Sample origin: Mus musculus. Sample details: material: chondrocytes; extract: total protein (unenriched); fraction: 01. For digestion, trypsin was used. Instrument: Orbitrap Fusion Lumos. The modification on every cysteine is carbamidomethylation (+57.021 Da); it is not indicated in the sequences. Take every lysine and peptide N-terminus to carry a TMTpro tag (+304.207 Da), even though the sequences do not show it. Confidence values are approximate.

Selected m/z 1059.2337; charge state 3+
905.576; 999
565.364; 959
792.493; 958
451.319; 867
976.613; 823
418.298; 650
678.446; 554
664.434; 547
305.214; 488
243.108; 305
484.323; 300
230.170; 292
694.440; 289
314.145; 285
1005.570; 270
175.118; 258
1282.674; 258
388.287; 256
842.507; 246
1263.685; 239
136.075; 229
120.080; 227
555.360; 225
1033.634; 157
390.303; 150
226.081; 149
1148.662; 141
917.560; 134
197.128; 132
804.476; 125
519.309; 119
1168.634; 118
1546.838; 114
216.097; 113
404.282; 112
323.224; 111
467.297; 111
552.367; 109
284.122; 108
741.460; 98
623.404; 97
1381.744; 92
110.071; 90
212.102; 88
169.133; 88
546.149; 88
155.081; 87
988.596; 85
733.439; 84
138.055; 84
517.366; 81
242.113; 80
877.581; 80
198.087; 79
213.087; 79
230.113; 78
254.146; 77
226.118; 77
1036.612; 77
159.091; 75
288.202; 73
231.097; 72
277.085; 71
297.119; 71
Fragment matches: y1 at 451.319, y3 at 678.446, y6 at 1036.612, b1 at 418.298, b2 at 565.364, b3 at 664.434, b4 at 792.493, b5 at 905.576, b6 at 976.613, b7 at 1033.634, b8 at 1148.662, b9 at 1263.685, a1 at 390.303, a5 at 877.581, TE-H2O internal at 213.087, TE internal at 231.097, M[+15.9949]E internal at 277.085, immonium F at 120.080, intact tag at 305.214
Proposed peptide: LFVQLAGDDM[+15.9949]EVSATELMNILNK
Estimated confidence: 0.95
Elemental formula: C127[13C]14H233N29[15N]4O44S2 | Calculated monoisotopic mass: 3174.6802 Da | Precursor error: -0.3 ppm | Bond coverage: 12 of 22 | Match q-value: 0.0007 | Species: Mus musculus | Order not fixed by the main ion series: M10-L17, M18-I20, L21-N22